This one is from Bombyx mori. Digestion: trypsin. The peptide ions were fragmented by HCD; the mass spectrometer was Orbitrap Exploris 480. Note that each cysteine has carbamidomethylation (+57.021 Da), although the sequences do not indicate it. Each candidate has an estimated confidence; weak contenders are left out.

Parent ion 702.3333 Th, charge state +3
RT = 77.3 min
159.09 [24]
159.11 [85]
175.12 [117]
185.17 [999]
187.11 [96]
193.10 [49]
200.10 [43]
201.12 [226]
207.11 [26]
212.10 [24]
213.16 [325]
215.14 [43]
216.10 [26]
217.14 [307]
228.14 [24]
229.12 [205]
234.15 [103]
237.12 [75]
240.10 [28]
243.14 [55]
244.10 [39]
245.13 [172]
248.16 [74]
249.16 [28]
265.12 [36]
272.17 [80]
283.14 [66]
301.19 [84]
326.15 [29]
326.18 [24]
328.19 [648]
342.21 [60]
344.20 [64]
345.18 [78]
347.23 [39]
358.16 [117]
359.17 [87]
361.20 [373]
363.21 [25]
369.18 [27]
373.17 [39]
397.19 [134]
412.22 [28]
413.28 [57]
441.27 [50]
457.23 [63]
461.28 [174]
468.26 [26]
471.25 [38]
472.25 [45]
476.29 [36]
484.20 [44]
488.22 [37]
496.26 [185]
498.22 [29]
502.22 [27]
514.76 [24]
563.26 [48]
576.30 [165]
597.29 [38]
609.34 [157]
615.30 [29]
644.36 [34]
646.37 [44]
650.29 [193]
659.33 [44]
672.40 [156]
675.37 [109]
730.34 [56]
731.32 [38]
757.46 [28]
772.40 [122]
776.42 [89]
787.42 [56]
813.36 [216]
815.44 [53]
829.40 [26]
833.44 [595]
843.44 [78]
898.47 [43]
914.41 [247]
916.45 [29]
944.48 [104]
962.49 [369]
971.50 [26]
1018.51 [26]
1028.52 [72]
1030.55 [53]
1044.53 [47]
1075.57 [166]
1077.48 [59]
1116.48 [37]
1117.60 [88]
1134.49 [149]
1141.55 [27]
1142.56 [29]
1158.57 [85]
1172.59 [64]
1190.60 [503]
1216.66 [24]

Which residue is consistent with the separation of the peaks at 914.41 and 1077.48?
They sit 163.07 apart, and that matches tyrosine (Y) (residue mass 163.06).

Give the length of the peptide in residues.
Length: 18 residues.

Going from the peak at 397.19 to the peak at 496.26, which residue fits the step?
The interval measures 99.07 and matches valine (V), residue mass 99.07.

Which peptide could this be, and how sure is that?
STHAVIYAQGYTYSSDWR (0.99)

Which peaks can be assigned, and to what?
{"175.12": "y(1)", "361.20": "y(2)", "563.26": "y(4)", "650.29": "y(5)", "813.36": "y(6)", "914.41": "y(7)", "1077.48": "y(8)", "1134.49": "y(9)", "326.15": "b(3)", "397.19": "b(4)", "496.26": "b(5)", "609.34": "b(6)", "772.40": "b(7)", "843.44": "b(8)", "971.50": "b(9)", "1028.52": "b(10)", "514.76": "b(10)++", "1116.48": "y(9)-H2O", "468.26": "a(5)", "159.09": "immonium W"}

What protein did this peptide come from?
Vitellogenin (VG, Q27309), residues 1089 to 1106; the same sequence is also encoded elsewhere (other genes: 1).

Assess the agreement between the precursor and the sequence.
The calculated m/z is 702.3289, so the error is +6.2 ppm.